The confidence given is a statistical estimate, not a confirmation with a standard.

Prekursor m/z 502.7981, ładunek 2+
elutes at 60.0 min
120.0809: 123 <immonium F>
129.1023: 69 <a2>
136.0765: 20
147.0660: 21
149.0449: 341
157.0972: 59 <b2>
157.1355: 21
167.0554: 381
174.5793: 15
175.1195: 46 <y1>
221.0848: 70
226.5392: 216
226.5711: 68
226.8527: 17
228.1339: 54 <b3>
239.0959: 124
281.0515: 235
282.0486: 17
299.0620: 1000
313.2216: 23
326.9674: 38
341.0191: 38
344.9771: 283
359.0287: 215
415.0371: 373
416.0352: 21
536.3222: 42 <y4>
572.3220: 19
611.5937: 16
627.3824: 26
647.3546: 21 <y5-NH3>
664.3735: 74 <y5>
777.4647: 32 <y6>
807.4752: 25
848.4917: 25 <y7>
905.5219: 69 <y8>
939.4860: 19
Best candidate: VGAIQTLFR
Confidence: 90%
Chemical formula: C46H77N13O12
Error: +0.2 ppm
Intensity explained: 14%
Bonds covered: 6 of 8
Precursor neutral mass: 1003.582 Da
Residues the ladder does not order: T6-F8

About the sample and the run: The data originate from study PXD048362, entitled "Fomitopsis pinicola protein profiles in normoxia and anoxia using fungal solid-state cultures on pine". This one is from Fomitopsis pinicola. The enzyme used for digestion was trypsin. Instrument | Orbitrap Exploris 480.